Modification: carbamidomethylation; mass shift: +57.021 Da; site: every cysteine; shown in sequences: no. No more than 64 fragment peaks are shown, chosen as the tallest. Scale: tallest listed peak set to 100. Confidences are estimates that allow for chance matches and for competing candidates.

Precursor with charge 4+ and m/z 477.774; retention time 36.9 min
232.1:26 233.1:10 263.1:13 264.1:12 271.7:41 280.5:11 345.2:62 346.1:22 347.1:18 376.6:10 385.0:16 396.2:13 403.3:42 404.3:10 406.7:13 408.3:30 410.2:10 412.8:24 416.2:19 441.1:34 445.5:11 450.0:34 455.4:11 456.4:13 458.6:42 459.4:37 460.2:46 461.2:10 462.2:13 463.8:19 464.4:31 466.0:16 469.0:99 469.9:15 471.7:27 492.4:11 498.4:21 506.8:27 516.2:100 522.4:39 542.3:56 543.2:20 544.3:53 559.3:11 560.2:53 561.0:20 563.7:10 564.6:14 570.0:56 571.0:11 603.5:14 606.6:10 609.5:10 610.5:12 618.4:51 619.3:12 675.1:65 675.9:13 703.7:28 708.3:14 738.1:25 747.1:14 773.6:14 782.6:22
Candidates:
1. IFHLKVPESSPIGSAIGR | strong, 90%
Elemental formula: C87H142N24O24 | Cleavages seen: 6 of 17 | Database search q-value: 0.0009 | Order not shown by the fragments: I1-S10, G13-S14, G17-R18
Annotation:
232.1 y2
345.2 y3
416.2 y4
560.2 y6
561.0 y6 M+1
570.0 b10^2+
618.4 b11^2+
675.1 b12^2+
747.1 b14^2+ or y15-18^2+
782.6 b15^2+

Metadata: Sample details: run type: standard; material: synthetic tryptic peptide pool. Instrument: Orbitrap Fusion ETD; fragmentation: CID. Fragment tolerance: 0.5 m/z. No biological sample was used; the peptides were synthesised.